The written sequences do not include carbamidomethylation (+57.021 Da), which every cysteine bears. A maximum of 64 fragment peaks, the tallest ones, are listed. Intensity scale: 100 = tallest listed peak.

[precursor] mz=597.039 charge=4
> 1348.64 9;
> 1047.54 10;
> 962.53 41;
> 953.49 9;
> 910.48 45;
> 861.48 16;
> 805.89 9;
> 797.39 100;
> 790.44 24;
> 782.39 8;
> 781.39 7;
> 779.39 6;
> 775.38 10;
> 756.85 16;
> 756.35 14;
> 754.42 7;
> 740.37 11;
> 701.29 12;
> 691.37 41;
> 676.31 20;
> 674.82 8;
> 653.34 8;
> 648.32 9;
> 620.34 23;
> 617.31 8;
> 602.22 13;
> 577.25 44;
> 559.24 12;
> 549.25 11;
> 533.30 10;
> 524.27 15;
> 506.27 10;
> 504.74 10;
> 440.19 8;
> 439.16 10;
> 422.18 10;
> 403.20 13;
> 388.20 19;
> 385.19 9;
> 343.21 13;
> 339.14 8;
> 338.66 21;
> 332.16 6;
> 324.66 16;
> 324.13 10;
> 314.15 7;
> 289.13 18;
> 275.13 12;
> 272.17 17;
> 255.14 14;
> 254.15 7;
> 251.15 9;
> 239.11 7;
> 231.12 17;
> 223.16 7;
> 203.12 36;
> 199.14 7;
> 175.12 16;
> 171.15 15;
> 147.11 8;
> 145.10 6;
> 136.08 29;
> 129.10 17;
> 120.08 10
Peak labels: [(175.12, "y1+ +R"), (272.17, "y2+ +P"), (343.21, "y3+ +A"), (506.27, "y4+ +Y"), (653.34, "y5+ +F"), (740.37, "y6+ +S"), (797.39, "y7+ +G"), (910.48, "y8+ +L"), (1047.54, "y9+ +H"), (524.27, "y9++"), (617.31, "y11++ +GE"), (1348.64, "y12+ +D"), (674.82, "y12++"), (756.35, "y13++ +Y"), (805.89, "y14++ +V"), (339.14, "b3+ +SNH"), (440.19, "b4+ +T"), (577.25, "b5+ +H"), (289.13, "b5++"), (676.31, "b6+ +V"), (338.66, "b6++"), (775.38, "b7+ +V"), (388.20, "b7++"), (255.14, "y2-NH3+"), (779.39, "y7-H2O+"), (422.18, "b4-H2O+"), (559.24, "b5-H2O+"), (549.25, "a5+"), (648.32, "a6+"), (171.15, "internal-VV-CO"), (199.14, "internal-VV"), (223.16, "internal-HL-CO"), (239.11, "internal-HT"), (251.15, "internal-HL"), (324.13, "internal-GEH"), (439.16, "internal-DGEH"), (120.08, "imm. F"), (136.08, "imm. Y"), (756.85, "y13++ isotope")]
Call: SNHTHVVVYDGEHLGSFYAPR
Confidence: secure, 99%
Intensity explained: 62% | Species: Homo sapiens | Order not shown by the fragments: S1-H3, G11-E12

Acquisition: Sample species: Homo sapiens. Sample conditions: clinical group: histologically normal; time: fetal; material: liver; extract: basic reversed-phase peptide fractionation; method: basic reversed-phase fractionation, LTQ Orbitrap Elite; fraction: 11. The method of fragmentation was HCD.